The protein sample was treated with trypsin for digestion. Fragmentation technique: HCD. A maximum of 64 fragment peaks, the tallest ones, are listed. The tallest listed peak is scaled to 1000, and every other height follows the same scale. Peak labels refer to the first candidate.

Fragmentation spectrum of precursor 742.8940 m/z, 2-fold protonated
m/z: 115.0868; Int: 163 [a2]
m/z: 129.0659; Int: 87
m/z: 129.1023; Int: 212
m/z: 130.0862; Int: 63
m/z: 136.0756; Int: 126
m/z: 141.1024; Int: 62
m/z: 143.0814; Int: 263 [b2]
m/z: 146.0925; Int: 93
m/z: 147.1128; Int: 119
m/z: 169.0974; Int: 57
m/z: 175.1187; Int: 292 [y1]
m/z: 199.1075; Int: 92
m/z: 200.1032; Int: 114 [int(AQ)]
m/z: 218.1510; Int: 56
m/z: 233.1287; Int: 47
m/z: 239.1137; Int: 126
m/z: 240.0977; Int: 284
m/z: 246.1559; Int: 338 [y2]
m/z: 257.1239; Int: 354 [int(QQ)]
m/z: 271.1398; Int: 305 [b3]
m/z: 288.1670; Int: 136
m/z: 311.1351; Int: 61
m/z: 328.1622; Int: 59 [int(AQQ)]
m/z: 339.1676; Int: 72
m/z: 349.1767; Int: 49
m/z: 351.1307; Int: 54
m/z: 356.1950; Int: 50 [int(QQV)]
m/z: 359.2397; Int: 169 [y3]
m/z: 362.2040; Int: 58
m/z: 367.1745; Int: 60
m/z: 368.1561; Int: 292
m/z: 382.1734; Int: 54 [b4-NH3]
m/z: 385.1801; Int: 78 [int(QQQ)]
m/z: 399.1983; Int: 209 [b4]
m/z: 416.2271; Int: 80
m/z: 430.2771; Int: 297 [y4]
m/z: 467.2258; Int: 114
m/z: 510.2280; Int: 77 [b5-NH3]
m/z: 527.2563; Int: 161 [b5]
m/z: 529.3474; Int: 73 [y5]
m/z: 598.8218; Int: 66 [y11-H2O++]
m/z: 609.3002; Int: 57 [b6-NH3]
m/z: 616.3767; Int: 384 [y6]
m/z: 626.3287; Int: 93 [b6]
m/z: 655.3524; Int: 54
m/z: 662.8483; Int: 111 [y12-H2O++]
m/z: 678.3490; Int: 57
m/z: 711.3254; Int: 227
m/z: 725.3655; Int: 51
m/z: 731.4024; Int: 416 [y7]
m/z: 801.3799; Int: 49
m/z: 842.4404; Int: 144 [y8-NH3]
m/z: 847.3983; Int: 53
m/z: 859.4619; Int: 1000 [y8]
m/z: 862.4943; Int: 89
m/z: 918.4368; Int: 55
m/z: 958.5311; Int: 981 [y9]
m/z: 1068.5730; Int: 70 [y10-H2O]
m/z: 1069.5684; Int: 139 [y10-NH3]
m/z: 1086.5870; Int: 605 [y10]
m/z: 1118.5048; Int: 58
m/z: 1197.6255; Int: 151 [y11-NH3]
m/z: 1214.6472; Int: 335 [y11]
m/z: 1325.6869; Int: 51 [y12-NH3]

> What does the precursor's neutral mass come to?
Evaluating 2 × (m/z − 1.00728) gives 1483.773 Da.

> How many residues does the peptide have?
14 amino acid residues.

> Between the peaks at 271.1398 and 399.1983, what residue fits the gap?
The gap amounts to 128.0585; the matching residue is glutamine (Q) at residue mass 128.0586.

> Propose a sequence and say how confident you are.
AAQQQVQDSVALAR - 0.99

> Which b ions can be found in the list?
b2, b3, b4, b5 and b6.

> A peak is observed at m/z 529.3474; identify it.
The peak at m/z 529.3474 belongs to y5, i.e. the last 5 residues (VALAR), charge 1+.

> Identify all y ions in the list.
y1, y2, y3, y4, y5, y6, y7, y8, y9, y10 and y11.

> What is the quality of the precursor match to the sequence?
Theoretical m/z = 742.8944, thus error = -0.6 ppm.